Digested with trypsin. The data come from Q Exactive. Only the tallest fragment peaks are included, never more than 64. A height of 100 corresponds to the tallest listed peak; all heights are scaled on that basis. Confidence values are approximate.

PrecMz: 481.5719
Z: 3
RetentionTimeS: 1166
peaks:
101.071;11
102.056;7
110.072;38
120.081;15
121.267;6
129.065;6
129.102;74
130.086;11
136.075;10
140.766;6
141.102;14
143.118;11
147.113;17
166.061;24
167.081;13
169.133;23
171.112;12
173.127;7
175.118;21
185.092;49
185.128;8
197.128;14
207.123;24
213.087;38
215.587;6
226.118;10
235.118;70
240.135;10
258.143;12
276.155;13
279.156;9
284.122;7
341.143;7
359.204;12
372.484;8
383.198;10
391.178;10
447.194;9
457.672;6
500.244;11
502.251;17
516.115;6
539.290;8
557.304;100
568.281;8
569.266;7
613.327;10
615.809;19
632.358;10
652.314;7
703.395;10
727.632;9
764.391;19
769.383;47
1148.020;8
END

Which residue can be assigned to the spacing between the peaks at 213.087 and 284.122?
Gap of 71.035 observed, consistent with residue mass 71.037 for alanine (A).

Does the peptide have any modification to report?
No.

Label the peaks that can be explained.
* 175.12 = y1 +R
* 359.20 = y3 +PS
* 557.30 = y5 +PT
* 279.16 = y5 2+
* 769.38 = y7 +PD
* 502.25 = y9 2+ +PH
* 615.81 = y12 2+ +AGV
* 213.09 = b2 +DP
* 284.12 = b3 +A
* 341.14 = b4 +G
* 539.29 = y5-H2O
* 185.09 = a2
* 226.12 = PAG internal
* 110.07 = H immonium

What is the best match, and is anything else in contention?
DPAGVPHPDPTPSR (confidence 99%)